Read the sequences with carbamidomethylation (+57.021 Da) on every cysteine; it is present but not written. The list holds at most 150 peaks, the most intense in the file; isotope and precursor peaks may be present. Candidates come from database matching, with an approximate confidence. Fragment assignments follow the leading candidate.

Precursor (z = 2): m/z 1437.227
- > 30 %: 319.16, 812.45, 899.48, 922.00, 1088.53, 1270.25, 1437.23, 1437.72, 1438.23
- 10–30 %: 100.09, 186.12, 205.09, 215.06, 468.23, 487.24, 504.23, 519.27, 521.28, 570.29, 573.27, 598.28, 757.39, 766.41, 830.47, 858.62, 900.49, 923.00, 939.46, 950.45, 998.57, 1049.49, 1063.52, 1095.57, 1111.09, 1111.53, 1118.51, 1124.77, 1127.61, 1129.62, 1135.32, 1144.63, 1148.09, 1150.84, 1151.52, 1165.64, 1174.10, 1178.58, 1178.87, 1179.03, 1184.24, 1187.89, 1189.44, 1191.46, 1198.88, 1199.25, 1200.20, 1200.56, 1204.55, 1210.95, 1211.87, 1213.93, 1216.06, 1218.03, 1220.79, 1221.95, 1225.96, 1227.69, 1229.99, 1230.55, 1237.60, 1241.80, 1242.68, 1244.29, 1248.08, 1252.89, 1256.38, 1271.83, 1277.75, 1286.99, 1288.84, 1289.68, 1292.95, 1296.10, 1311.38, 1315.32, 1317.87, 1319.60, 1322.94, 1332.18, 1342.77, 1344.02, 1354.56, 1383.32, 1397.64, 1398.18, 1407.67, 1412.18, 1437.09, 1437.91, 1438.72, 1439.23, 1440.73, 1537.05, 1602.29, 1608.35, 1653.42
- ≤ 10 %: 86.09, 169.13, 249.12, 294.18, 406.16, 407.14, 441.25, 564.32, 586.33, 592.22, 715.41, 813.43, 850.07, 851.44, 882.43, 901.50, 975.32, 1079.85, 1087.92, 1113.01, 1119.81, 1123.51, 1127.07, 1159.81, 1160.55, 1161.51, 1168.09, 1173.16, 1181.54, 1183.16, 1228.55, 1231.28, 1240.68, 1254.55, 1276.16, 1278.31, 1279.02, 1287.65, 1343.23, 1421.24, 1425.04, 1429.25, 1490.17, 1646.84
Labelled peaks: no ion series assigned
Sequences that fit: unknown
Observed mass: 2872.439 Da

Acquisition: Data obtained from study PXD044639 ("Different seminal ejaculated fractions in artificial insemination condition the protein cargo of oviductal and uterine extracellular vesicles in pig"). The material is from Sus scrofa domesticus. The sample: strain: Large White x Landrace crossbred sows; time: day 6 after onset of estrus or insemination; method: Agilent 6550 Q-TOF, reversed-phase C18, positive ESI, auto MS/MS. Enzyme: trypsin. Fragmentation used: CID.